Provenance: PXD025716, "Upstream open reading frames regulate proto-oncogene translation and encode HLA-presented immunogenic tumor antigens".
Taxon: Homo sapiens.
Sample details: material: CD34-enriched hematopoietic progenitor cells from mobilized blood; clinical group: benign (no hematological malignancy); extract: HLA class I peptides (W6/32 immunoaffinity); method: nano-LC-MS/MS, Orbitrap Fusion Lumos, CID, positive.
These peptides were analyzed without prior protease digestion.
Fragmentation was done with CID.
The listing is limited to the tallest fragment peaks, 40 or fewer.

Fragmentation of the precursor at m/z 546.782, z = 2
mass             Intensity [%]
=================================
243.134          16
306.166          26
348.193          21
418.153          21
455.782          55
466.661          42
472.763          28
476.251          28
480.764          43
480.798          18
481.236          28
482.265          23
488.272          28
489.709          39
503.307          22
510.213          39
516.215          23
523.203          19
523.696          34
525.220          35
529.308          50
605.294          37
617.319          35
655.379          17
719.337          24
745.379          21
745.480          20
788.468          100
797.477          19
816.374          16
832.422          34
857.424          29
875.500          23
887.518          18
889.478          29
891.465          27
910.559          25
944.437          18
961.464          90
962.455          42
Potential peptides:
1. AYIQENLEL: 99%
Theoretical neutral mass: 1091.5499 Da
Share of listed intensity explained: 28%
Bond coverage: 6 of 8
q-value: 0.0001
Neutral mass: 1091.549 Da
Annotated peaks: 961.464 [b8]; 605.294 [b5]; 617.319 [y5]; 832.422 [b7]; 476.251 [b4]; 488.272 [y4]; 719.337 [b6]; 745.379 [y6]; 348.193 [b3]; 944.437 [b8-NH3]; 243.134 [y2-H2O]